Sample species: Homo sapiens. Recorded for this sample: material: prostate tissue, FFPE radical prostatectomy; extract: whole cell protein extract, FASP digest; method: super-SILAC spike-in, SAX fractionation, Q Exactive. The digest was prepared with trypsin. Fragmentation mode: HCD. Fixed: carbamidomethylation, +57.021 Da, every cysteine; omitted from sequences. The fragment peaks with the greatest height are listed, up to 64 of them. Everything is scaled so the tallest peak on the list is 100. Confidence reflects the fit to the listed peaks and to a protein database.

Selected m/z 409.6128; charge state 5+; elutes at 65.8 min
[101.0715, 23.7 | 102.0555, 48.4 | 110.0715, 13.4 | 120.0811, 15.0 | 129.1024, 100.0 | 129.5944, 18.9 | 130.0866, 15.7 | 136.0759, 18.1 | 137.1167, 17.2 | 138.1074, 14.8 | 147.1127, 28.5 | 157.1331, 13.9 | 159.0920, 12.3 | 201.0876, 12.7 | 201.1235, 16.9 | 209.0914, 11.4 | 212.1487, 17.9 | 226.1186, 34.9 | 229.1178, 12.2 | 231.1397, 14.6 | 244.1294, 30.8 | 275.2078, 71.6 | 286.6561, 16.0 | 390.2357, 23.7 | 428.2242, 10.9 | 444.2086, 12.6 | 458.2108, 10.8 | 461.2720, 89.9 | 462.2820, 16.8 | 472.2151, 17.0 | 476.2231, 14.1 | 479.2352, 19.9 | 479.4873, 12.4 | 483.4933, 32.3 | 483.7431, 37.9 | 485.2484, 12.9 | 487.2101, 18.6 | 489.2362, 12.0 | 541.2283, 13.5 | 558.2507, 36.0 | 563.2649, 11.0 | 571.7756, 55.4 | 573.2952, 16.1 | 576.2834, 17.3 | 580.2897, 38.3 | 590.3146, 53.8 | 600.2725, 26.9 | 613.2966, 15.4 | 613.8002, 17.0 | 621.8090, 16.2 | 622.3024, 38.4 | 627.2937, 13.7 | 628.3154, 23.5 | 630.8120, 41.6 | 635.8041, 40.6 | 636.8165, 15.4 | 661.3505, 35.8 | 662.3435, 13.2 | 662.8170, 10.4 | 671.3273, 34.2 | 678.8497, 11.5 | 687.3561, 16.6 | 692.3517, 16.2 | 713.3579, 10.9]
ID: LDKENALDRAEQAEADKK - low, 50%; alternatively LDKENAIDRAEQAEADKK - low, 50%
The sequence fits with Ile and with Leu.
Observed mass: 2043.028 Da
Fragment assignments for the first candidate:
147.1127 → y1+ +K
275.2078 → y2+ +K
138.1074 → y2++
390.2357 → y3+ +D
461.2720 → y4+ +A
231.1397 → y4++
590.3146 → y5+ +E
661.3505 → y6+ +A
573.2952 → y10++
630.8120 → y11++ +D
687.3561 → y12++ +L
229.1178 → b2+ +LD
628.3154 → b11++
692.3517 → b12++ +Q
129.1024 → y1-H2O+
130.0866 → y1-NH3+
129.5944 → y2-NH3++
286.6561 → y5-H2O++
621.8090 → y11-H2O++
622.3024 → y11-NH3++
201.1235 → a2+
201.0876 → AE internal
244.1294 → DK internal
444.2086 → EADK internal
472.2151 → DRAE internal
485.2484 → RAEQ internal
101.0715 → Imm-Q
102.0555 → Imm-E